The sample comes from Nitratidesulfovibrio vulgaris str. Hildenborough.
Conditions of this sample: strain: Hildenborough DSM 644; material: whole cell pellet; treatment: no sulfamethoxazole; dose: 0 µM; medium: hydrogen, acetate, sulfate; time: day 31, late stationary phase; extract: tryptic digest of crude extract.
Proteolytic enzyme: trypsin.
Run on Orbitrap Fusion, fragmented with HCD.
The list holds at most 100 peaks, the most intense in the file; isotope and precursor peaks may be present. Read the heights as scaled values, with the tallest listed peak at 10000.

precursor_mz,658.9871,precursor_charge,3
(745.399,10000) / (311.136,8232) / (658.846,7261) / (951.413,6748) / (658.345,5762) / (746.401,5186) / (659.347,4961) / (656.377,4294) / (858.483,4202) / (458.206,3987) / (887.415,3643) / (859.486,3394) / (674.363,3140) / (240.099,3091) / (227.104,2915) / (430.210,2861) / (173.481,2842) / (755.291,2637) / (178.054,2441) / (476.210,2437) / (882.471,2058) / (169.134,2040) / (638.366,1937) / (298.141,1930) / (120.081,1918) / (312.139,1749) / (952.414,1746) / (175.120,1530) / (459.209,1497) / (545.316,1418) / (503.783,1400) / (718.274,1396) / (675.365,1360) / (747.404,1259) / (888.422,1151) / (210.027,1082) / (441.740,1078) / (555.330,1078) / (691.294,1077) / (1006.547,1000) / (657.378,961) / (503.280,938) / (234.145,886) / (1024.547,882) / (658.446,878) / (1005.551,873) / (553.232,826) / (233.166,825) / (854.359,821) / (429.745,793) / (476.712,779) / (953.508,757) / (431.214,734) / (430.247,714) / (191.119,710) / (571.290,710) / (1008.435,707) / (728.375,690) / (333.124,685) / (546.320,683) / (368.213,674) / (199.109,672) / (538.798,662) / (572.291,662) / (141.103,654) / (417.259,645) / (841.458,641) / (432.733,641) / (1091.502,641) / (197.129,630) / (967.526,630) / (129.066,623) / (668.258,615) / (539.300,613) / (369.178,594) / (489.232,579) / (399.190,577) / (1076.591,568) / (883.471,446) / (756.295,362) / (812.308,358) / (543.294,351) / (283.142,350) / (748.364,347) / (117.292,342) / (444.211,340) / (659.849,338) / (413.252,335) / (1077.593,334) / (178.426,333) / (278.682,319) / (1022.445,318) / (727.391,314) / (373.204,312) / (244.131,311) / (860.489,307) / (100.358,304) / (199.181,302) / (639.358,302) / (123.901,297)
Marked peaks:
234.145,y2 +SK
553.232,y5 +M[Oxidation]GD
668.258,y6 +D
755.291,y7 +S
854.359,y8 +V
951.413,y9 +P
476.210,y9++
1022.445,y10 +A
413.252,b3 +[Carbamidomethyl]-KQV
555.330,b5 +AA
656.377,b6 +T
882.471,b8 +PE
441.740,b8++
953.508,b9 +A
1024.547,b10 +A
489.232,y5-CH4SO
691.294,y7-CH4SO
887.415,y9-CH4SO
444.211,y9-CH4SO++
638.366,b6-H2O
368.213,b7-H2O++
432.733,b8-H2O++
244.131,internal AAT
298.141,internal PEA
369.178,internal PEAA
399.190,internal ATPE
476.712,y9++ isotope
657.378,b6 isotope
756.295,y7 isotope
883.471,b8 isotope
888.422,y9-CH4SO isotope
952.414,y9 isotope
Best match: [Carbamidomethyl]-KQVAATPEAAPVSDM[Oxidation]GDSK (toss-up, 50%); or K[Carbamidomethyl]QVAATPEAAPVSDM[Oxidation]GDSK (long shot, 10%); or something else (toss-up, 40%)
The site of the modification is ambiguous.
Neutral mass: 1973.939 Da